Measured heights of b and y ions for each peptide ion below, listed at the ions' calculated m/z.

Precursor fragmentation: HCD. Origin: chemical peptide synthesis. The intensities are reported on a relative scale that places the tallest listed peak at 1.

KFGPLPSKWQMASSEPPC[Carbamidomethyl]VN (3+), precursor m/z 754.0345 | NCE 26
133.061 <0.37> [y1]
232.129 <0.18> [y2]
489.213 <0.04> [y4]
543.329 <0.11> [b5]
586.265 <0.34> [y5]
650.847 <0.03> [b11^2+]
686.366 <0.05> [b12^2+]
729.882 <0.07> [b13^2+]
773.398 <0.10> [b14^2+]
837.919 <1.00> [b15^2+]
886.445 <0.27> [b16^2+]
1014.987 <0.33> [b18^2+]
1064.521 <0.12> [b19^2+]

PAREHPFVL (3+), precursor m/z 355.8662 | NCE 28
132.102 <0.44> [y1]
169.097 <0.01> [b2]
231.170 <0.03> [y2]
296.154 <0.27> [b5^2+]
325.198 <0.02> [b3]
344.680 <0.74> [b6^2+]
418.214 <0.50> [b7^2+]
454.241 <0.08> [b4]
467.748 <0.04> [b8^2+]
591.300 <1.00> [b5]
688.353 <0.01> [b6]
835.421 <0.04> [b7]

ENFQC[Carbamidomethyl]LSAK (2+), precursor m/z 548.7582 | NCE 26
147.113 <0.14> [y1]
218.150 <0.18> [y2]
244.093 <0.24> [b2]
305.182 <0.60> [y3]
353.681 <0.05> [y6^2+]
391.161 <0.07> [b3]
418.266 <0.26> [y4]
427.215 <0.33> [y7^2+]
484.237 <0.02> [y8^2+]
519.220 <0.02> [b4]
578.297 <1.00> [y5]
679.250 <0.01> [b5]
706.355 <0.54> [y6]
792.334 <0.01> [b6]
853.424 <0.54> [y7]
967.467 <0.03> [y8]

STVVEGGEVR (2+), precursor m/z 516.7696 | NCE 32
175.119 <0.06> [y1]
189.087 <0.21> [b2]
274.187 <0.14> [y2]
288.155 <0.22> [b3]
323.661 <0.01> [y6^2+]
373.196 <0.02> [y7^2+]
387.224 <0.07> [b4]
403.230 <0.01> [y3]
422.730 <0.01> [y8^2+]
460.251 <0.06> [y4]
516.266 <0.01> [b5]
517.273 <0.67> [y5]
646.315 <1.00> [y6]
745.384 <0.93> [y7]
844.452 <0.31> [y8]
945.500 <0.01> [y9]

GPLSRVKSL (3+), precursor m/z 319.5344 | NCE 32
132.102 <0.31> [y1]
155.081 <0.21> [b2]
219.134 <0.22> [y2]
301.703 <0.03> [y5^2+]
345.219 <0.17> [y6^2+]
347.229 <0.05> [y3]
401.761 <0.20> [y7^2+]
446.297 <0.03> [y4]
602.398 <0.07> [y5]
689.430 <1.00> [y6]
802.515 <0.15> [y7]

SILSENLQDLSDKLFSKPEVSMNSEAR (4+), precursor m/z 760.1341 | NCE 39
175.119 <0.24> [y1]
201.123 <1.00> [b2]
246.156 <0.26> [y2]
314.207 <0.08> [b3]
375.199 <0.02> [y3]
401.239 <0.02> [b4]
462.231 <0.07> [y4]
560.259 <0.16> [y10^2+]
576.274 <0.11> [y5]
624.306 <0.04> [y11^2+]
707.314 <0.10> [y6]
741.356 <0.03> [y13^2+]
794.346 <0.29> [y7]
797.898 <0.02> [y14^2+]
861.946 <0.04> [y15^2+]
888.446 <0.01> [b24^3+]
893.415 <0.20> [y8]
962.975 <0.03> [y17^2+]
1019.517 <0.03> [y18^2+]
1022.457 <0.10> [y9]
1077.031 <0.04> [y19^2+]
1119.510 <0.77> [y10]
1141.060 <0.03> [y20^2+]
1247.605 <0.08> [y11]
1334.637 <0.15> [y12]
1481.705 <0.11> [y13]
1594.789 <0.05> [y14]

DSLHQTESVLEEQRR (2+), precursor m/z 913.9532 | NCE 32
175.119 <0.24> [y1]
453.209 <0.15> [b4]
459.279 <0.07> [y3]
581.268 <0.08> [b5]
682.315 <0.06> [b6]
687.852 <0.05> [y11^2+]
756.382 <0.13> [y12^2+]
811.358 <0.05> [b7]
812.924 <0.05> [y13^2+]
856.440 <1.00> [y14^2+]
1016.548 <0.07> [y8]
1246.639 <0.06> [y10]
1652.787 <0.05> [b14]

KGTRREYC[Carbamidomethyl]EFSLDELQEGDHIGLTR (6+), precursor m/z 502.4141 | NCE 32
175.119 <0.45> [y1]
276.167 <0.12> [y2]
348.711 <0.25> [y6^2+]
389.251 <0.06> [y3]
394.189 <0.04> [b9^3+]
406.225 <0.06> [y7^2+]
434.735 <0.37> [y8^2+]
443.212 <0.06> [b10^3+]
446.272 <1.00> [y4]
472.223 <0.25> [b11^3+]
499.257 <0.56> [y9^2+]
548.260 <0.25> [b13^3+]
559.356 <0.38> [y5]
563.286 <0.19> [y10^2+]
590.780 <0.33> [b9^2+]
591.274 <0.21> [b14^3+]
619.828 <0.07> [y11^2+]
664.314 <0.30> [b10^2+]
684.349 <0.04> [y12^2+]
696.415 <0.16> [y6]
707.830 <0.59> [b11^2+]
741.863 <0.04> [y13^2+]
764.372 <0.30> [b12^2+]
811.442 <0.03> [y7]
821.886 <1.00> [b13^2+]
868.464 <0.10> [y8]
886.407 <0.25> [b14^2+]
997.506 <0.03> [y9]

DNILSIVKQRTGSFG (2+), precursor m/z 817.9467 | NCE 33
223.108 <0.03> [y2]
230.077 <1.00> [b2]
310.140 <0.01> [y3]
343.161 <0.70> [b3]
367.161 <0.01> [y4]
440.735 <0.03> [y8^2+]
456.245 <0.13> [b4]
468.209 <0.01> [y5]
490.270 <0.04> [y9^2+]
543.277 <0.10> [b5]
546.812 <0.03> [y10^2+]
584.346 <0.02> [b10^2+]
590.328 <0.19> [y11^2+]
624.310 <0.11> [y6]
634.870 <0.02> [b11^2+]
646.870 <0.21> [y12^2+]
656.361 <0.02> [b6]
663.380 <0.01> [b12^2+]
703.412 <0.08> [y13^2+]
706.896 <0.02> [b13^2+]
752.369 <0.24> [y7]
755.430 <0.02> [b7]
760.433 <0.08> [y14^2+]
780.431 <0.02> [b14^2+]
880.464 <0.33> [y8]
979.532 <0.37> [y9]
1011.583 <0.01> [b9]
1092.616 <0.17> [y10]
1167.684 <0.01> [b10]
1179.648 <0.42> [y11]
1292.732 <0.16> [y12]
1405.816 <0.01> [y13]

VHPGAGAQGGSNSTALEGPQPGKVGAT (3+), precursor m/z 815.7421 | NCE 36
120.066 <0.13> [y1]
191.103 <0.05> [y2]
196.108 <0.01> [b4^2+]
237.135 <0.56> [b2]
315.184 <0.02> [y7^2+]
334.187 <0.01> [b3]
347.193 <0.03> [y4]
359.685 <0.01> [b8^2+]
388.196 <0.03> [b9^2+]
391.209 <0.02> [b4]
416.707 <0.02> [b10^2+]
427.740 <0.03> [y9^2+]
460.223 <0.02> [b11^2+]
462.246 <0.05> [b5]
475.287 <0.08> [y5]
517.244 <0.07> [b12^2+]
519.267 <0.03> [b6]
532.309 <0.07> [y6]
560.760 <0.03> [b13^2+]
590.305 <0.09> [b7]
629.362 <1.00> [y7]
646.803 <0.02> [b15^2+]
718.363 <0.15> [b8]
757.420 <0.03> [y8]
832.406 <0.08> [b10]
854.473 <0.11> [y9]
911.495 <0.18> [y10]
919.438 <0.07> [b11]
957.459 <0.02> [b21^2+]
1033.481 <0.06> [b12]
1040.537 <0.08> [y11]
1120.513 <0.03> [b13]
1153.621 <0.04> [y12]
1221.561 <0.02> [b14]
1224.658 <0.03> [y13]
1292.598 <0.10> [b15]
1405.682 <0.03> [b16]
1534.724 <0.04> [b17]
1591.746 <0.02> [b18]

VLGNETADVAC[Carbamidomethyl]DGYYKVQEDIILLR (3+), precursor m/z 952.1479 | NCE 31
175.119 <0.32> [y1]
213.160 <0.86> [b2]
270.181 <0.24> [b3]
288.203 <0.16> [y2]
384.224 <0.14> [b4]
401.287 <0.26> [y3]
513.267 <0.20> [b5]
514.371 <0.17> [y4]
613.877 <0.17> [y10^2+]
627.455 <0.42> [y5]
695.409 <0.11> [y11^2+]
742.482 <0.22> [y6]
776.940 <0.03> [y12^2+]
800.378 <0.08> [b8]
805.451 <0.34> [y13^2+]
862.965 <0.12> [y14^2+]
871.525 <0.30> [y7]
942.980 <0.52> [y15^2+]
970.484 <0.05> [b10]
978.498 <1.00> [y16^2+]
999.583 <0.71> [y8]
1028.033 <0.57> [y17^2+]
1085.546 <0.81> [y18^2+]
1098.652 <0.61> [y9]
1121.065 <0.75> [y19^2+]
1171.589 <0.95> [y20^2+]
1226.747 <0.33> [y10]
1236.110 <0.27> [y21^2+]
1293.131 <0.14> [y22^2+]
1321.642 <0.82> [y23^2+]
1378.184 <0.06> [y24^2+]
1389.810 <0.30> [y11]
1552.873 <0.04> [y12]
1609.895 <0.26> [y13]
1724.922 <0.07> [y14]
1884.952 <0.07> [y15]
1955.990 <0.08> [y16]

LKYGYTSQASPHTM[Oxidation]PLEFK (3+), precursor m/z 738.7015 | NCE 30
147.113 <0.34> [y1]
242.186 <0.88> [b2]
294.181 <0.73> [y2]
405.250 <0.32> [b3]
423.224 <0.12> [y3]
462.271 <0.07> [b4]
509.755 <0.07> [y8^2+]
558.281 <0.23> [y9^2+]
601.797 <0.08> [y10^2+]
625.334 <0.06> [b5]
633.361 <0.41> [y5]
667.330 <0.07> [b12^2+]
701.345 <0.49> [y12^2+]
717.854 <0.06> [b13^2+]
744.861 <0.19> [y13^2+]
780.396 <0.12> [y6]
791.372 <0.18> [b14^2+]
795.385 <0.28> [y14^2+]
876.917 <0.15> [y15^2+]
881.444 <0.13> [y7]
896.440 <0.13> [b16^2+]
905.427 <0.57> [y16^2+]
941.473 <0.07> [b8]
960.962 <0.11> [b17^2+]
986.959 <1.00> [y17^2+]
1018.503 <0.11> [y8]
1099.542 <0.09> [b10]
1115.555 <0.48> [y9]
1202.587 <0.21> [y10]
1273.625 <0.14> [y11]

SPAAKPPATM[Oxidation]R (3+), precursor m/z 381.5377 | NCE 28
185.092 <0.35> [b2]
256.129 <0.10> [b3]
296.150 <0.10> [y5^2+]
327.166 <0.07> [b4]
344.676 <1.00> [y6^2+]
408.723 <0.19> [y7^2+]
423.202 <0.14> [y3]
479.761 <0.68> [y9^2+]
494.239 <0.09> [y4]
528.287 <0.18> [y10^2+]
591.292 <0.26> [y5]
688.345 <0.99> [y6]

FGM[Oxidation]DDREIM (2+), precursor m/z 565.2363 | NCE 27
150.058 <0.71> [y1]
205.097 <0.33> [b2]
263.142 <0.14> [y2]
352.133 <0.15> [b3]
434.169 <0.63> [b7^2+]
463.191 <0.15> [y7^2+]
467.159 <0.06> [b4]
490.711 <0.33> [b8^2+]
491.702 <0.03> [y8^2+]
548.286 <0.11> [y4]
582.186 <0.04> [b5]
663.313 <0.23> [y5]
738.288 <0.04> [b6]
778.340 <0.61> [y6]
867.330 <0.75> [b7]
925.375 <0.40> [y7]
980.414 <0.58> [b8]
982.397 <1.00> [y8]